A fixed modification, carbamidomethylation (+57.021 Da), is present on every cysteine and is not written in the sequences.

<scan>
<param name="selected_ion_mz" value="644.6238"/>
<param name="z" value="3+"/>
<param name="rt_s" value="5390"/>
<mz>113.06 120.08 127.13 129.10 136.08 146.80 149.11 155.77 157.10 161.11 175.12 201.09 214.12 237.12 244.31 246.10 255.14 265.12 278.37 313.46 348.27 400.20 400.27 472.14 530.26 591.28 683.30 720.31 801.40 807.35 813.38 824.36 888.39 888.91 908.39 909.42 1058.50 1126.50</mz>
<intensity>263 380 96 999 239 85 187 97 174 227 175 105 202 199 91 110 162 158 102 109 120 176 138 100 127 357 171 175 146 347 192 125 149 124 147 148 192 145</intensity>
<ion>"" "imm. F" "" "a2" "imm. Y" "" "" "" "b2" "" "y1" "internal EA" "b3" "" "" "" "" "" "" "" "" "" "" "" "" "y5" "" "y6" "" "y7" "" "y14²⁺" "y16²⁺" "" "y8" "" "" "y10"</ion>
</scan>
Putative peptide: GVGAYDKDAFTSEEEASR (prob. 99%)
Modified residues: none
Calculated mass: 1930.8545 Da
Matched intensity: 51%
Cleavages seen: 9 of 17
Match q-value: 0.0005
Measured neutral mass: 1930.850 Da

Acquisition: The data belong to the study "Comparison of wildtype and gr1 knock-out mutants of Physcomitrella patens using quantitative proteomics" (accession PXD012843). The sample originates from Physcomitrium patens. The digesting enzyme was trypsin. The instrument was Q Exactive, and the fragmentation method was HCD.